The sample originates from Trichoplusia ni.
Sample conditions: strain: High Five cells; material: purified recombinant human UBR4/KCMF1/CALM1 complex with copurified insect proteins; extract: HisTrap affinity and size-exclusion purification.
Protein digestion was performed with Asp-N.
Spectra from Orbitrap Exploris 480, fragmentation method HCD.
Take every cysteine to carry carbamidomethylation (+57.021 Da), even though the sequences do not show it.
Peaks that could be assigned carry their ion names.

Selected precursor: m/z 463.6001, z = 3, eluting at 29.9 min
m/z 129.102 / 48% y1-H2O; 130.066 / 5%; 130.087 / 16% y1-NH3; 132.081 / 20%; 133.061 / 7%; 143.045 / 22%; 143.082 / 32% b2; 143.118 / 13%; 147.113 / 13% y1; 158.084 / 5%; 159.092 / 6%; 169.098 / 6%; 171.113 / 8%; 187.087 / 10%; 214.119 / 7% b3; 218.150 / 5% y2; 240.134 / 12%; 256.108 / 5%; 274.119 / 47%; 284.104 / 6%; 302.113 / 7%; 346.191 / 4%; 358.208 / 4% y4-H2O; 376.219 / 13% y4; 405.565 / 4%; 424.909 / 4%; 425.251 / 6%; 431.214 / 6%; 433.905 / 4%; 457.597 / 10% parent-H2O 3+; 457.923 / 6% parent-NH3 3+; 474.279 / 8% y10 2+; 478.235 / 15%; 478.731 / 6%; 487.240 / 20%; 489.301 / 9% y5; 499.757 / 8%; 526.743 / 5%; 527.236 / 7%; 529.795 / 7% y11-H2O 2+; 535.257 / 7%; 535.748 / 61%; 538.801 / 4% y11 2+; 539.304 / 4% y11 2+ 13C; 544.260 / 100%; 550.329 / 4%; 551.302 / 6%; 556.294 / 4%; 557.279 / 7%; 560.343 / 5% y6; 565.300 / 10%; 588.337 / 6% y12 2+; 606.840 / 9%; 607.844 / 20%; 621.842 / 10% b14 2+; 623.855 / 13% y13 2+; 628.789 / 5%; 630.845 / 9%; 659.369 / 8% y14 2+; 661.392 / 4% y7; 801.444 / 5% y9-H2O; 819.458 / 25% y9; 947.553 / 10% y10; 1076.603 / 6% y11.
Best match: AAAVEKGTTAIGTAK (0.90)
Modified residues: none | Molecular formula: C59H105N17O21 | Share of listed intensity explained: 35% | Taxon: Trichoplusia ni | Termini: one end was not made by the enzyme | Order taken from the database: G7-T8, G12-T13